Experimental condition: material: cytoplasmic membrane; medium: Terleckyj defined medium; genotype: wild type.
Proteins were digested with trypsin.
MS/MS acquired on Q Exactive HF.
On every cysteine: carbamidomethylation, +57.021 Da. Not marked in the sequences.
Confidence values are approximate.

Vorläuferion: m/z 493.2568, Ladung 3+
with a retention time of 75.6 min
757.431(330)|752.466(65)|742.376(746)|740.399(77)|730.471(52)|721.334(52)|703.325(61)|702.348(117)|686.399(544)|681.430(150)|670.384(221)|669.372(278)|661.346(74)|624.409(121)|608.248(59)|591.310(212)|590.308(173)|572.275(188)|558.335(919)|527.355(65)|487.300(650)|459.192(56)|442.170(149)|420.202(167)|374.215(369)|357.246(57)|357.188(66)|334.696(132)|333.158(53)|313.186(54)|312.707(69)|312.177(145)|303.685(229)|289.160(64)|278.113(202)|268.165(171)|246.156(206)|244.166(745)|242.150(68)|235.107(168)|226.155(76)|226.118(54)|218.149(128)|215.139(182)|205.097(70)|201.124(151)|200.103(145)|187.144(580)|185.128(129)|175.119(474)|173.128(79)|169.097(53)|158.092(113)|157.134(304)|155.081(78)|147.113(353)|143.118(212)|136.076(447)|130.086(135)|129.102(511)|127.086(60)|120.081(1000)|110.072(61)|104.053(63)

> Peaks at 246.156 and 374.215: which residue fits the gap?
Observed difference: 128.059. Matching residue: glutamine (Q). Residue mass: 128.059.

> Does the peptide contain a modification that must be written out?
No, none to report.

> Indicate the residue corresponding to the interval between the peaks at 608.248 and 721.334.
The separation is 113.086, consistent with leucine or isoleucine (L/I) at residue mass 113.084.

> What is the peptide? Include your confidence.
1. FGQGMSLAQALQAR - 99%

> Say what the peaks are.
104.053 = M immonium; 120.081 = F immonium; 158.092 = y1-17; 175.119 = y1; 205.097 = b2; 246.156 = y2; 313.186 = int LAQ; 333.158 = b3; 357.188 = y3-17; 374.215 = y3; 487.300 = y4; 558.335 = y5; 608.248 = b6; 669.372 = y6-17; 686.399 = y6; 703.325 = b7-18; 721.334 = b7; 740.399 = y7-17; 757.431 = y7

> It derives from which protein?
ATP-dependent DNA helicase (pcrA, A0AAX1K3J8), residues 669 to 682.

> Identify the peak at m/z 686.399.
The peak at m/z 686.399 is assigned to y6, which represents the last 6 residues (QALQAR), charge 1+.